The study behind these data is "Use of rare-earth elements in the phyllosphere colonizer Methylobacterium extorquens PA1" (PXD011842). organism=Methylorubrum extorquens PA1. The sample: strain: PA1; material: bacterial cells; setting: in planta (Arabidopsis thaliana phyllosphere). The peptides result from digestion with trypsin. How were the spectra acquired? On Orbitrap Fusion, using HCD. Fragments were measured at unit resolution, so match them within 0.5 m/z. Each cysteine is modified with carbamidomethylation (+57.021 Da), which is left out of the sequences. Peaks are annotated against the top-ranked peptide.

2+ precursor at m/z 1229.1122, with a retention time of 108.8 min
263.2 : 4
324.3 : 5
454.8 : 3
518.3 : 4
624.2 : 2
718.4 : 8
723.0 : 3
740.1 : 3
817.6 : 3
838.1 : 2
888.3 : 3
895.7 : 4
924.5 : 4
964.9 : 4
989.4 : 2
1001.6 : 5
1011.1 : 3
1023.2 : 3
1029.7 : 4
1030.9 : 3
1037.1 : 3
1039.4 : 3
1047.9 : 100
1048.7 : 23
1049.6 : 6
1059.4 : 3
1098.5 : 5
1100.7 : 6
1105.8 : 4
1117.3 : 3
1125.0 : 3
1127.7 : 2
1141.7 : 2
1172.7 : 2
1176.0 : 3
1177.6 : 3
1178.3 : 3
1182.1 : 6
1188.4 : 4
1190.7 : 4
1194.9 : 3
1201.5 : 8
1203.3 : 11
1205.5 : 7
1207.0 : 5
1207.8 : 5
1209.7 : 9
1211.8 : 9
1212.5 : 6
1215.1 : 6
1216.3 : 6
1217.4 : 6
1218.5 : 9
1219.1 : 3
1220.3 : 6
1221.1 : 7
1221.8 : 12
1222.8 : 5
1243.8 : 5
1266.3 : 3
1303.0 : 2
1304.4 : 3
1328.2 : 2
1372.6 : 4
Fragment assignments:
518.3,y4
718.4,y6
817.6,y7
1001.6,y9
1100.7,y10
1047.9,y20++
263.2,b2
Candidates, best first:
1. DFTPPENADVEAAVLAVAETELR 90%
Molecular formula: C107H169N27O39; Error: +1.1 ppm; Matched intensity: 33%; Protein: Polyribonucleotide nucleotidyltransferase (pnp, A9W8P8); Protein positions: 232-254; Species: Methylorubrum extorquens; Measured neutral mass: 2456.210 Da